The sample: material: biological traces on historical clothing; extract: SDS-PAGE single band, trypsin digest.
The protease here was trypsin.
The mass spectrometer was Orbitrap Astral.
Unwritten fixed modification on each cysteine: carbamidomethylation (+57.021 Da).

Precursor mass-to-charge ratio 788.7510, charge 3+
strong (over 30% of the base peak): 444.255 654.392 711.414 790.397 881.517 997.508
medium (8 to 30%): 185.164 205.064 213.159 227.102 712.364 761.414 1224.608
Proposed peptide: LVGYAHAGVEPELM[+15.9949]GLGPIPATR 0.90
Modifications: oxidation on M14
Molecular formula: C106H170N28O31S
Monoisotopic mass: 2363.2308 Da
Backbone bonds with an ion: 6 of 22
Neutral mass: 2363.231 Da
Order not fixed by the main ion series: L1-V2, G3-E10, P11-M14, G15-L16, P18-I19, P20-R23
Explained peaks: y7 at 711.41 | y4 at 444.26 | y9 at 881.52 | y6 at 654.39 | b10 at 997.51 | a2 at 185.16 | int. EP at 227.10 | int. M[+15.9949]G at 205.06 | b2 at 213.16